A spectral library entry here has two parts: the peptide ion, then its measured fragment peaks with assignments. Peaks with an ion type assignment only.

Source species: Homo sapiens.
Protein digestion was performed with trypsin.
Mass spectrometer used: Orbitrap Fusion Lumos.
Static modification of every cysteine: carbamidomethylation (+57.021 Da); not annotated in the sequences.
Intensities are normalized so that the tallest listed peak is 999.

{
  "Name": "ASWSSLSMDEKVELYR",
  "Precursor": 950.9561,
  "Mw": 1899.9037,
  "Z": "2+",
  "mz_values": [1269.608,159.091,1469.728,1556.765,1182.583,175.118,1051.547,1382.693,936.504,807.466,919.504,679.365],
  "intensity_values": [999,723,413,389,371,345,279,259,256,246,240,230],
  "annotation": ["y10","W immonium","y12","y13","y9","y1","y8","y11","y7","y6","y7-NH3","y5"]
}
Match probability: 99%

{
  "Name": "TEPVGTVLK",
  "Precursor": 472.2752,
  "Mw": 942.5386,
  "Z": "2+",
  "mz_values": [713.454,203.102,357.231,517.334,231.097,129.102,616.402,147.113,454.267,260.197,567.350,355.198,130.086,359.264,695.447,371.227,213.087,460.310,499.324,102.055],
  "intensity_values": [999,743,702,369,362,215,198,188,140,107,76,76,73,49,38,34,31,28,27,24],
  "annotation": ["y7","a2","y7++","y5","b2","y1-H2O","y6","y1","internal-PVGTV","y2","internal-PVGTVL","internal-PVGT","y1-NH3","y3","y7-H2O","internal-GTVL","b2-H2O","y4","y5-H2O","E immonium"]
}
Match probability: 99%